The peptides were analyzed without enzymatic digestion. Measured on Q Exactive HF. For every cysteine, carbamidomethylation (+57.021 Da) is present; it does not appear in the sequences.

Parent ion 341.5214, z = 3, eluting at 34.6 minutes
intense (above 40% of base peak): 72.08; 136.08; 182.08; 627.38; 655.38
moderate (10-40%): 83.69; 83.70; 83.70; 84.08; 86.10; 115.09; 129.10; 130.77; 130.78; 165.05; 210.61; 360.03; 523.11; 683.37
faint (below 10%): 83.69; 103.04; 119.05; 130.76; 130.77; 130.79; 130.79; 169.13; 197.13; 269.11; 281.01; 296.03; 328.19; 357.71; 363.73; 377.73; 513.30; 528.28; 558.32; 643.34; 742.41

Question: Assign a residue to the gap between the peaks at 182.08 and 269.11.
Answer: The match is serine (S): gap 87.03, residue mass 87.03.

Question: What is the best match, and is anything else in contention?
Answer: KKSDPVVSY
Match confidence: very strong, 98%

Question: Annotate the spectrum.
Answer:
72.08,imm. V
84.08,imm. K-NH3
129.10,b2^2
136.08,imm. Y
169.13,int. PV-CO
182.08,y1
197.13,int. PV
269.11,y2
328.19,b6^2
377.73,b7^2
627.38,a6
655.38,b6

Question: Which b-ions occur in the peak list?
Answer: b2, b6 and b7.

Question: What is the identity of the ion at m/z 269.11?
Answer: The signal at m/z 269.11 is annotated y2: the last 2 residues (SY), charge 1+.

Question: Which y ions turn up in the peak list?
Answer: y1 and y2.

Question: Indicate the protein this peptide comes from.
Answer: Elongation factor 2 (EEF2, P13639), residues 571 to 579.